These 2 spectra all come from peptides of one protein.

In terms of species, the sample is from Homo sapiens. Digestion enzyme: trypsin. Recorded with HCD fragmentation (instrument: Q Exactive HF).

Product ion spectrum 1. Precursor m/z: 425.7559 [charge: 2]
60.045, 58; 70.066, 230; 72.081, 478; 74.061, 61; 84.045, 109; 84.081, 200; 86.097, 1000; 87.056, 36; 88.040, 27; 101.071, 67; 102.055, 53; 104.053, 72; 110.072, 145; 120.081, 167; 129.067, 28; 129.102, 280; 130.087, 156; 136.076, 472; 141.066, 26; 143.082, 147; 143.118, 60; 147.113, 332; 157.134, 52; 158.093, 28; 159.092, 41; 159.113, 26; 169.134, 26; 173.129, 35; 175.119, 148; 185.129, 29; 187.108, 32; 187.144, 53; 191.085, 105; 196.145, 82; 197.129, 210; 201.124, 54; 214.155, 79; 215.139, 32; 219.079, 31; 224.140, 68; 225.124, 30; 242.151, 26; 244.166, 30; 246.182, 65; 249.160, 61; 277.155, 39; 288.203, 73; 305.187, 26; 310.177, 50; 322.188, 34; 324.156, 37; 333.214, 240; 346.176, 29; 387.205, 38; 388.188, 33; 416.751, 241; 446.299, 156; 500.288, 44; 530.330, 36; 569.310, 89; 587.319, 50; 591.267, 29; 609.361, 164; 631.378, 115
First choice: QLYLSVK
Match probability: 99%
Peak identities:
147.11: y1
246.18: y2
333.21: y3
446.30: y4
609.36: y5
305.19: y5 2+
242.15: b2
129.10: y1-H2O
130.09: y1-NH3
215.14: y4-NH3 2+
224.14: b2-H2O
225.12: b2-NH3
387.21: b3-H2O
388.19: b3-NH3
500.29: b4-H2O
587.32: b5-H2O
101.07: a1
214.16: a2
416.75: p-H2O 2+
159.11: internal-SV-CO
173.13: internal-LS-CO
187.11: internal-SV
201.12: internal-LS
249.16: internal-LY-CO
277.16: internal-LY
60.05: imm. S
72.08: imm. V
84.05: imm. Q-NH3
84.08: imm. K-NH3
86.10: imm. L/I
136.08: imm. Y

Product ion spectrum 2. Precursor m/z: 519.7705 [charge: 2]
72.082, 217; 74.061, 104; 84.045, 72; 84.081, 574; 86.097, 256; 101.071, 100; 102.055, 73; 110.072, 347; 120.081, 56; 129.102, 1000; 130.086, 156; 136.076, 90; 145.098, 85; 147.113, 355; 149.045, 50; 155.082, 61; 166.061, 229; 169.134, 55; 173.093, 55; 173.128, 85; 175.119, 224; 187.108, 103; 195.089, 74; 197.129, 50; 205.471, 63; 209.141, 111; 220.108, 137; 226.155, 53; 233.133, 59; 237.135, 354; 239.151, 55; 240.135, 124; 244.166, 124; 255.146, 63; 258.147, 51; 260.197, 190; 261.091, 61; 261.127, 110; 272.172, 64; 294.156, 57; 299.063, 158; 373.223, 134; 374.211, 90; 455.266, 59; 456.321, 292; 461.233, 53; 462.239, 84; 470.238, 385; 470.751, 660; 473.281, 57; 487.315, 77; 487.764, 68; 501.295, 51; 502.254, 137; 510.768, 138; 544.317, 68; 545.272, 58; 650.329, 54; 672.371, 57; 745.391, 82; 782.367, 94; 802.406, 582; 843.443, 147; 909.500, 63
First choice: VHGSLGDTPR
Match probability: 99%
Peak identities:
175.12: y1
272.17: y2
373.22: y3
545.27: y5
745.39: y7
802.41: y8
470.24: y9 2+
237.14: b2
294.16: b3
255.15: y2-NH3
461.23: y9-H2O 2+
209.14: a2
510.77: p-H2O 2+
240.14: internal-GSL-H2O
258.15: internal-GSL
72.08: imm. V
74.06: imm. T
86.10: imm. L/I
110.07: imm. H

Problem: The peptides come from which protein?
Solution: Histone-lysine N-methyltransferase EHMT2 (EHMT2, Q96KQ7).

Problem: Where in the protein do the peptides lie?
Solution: VHGSLGDTPR (37-46), QLYLSVK (653-659).

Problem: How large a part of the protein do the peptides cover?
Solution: 17 out of 1210 residues (1%).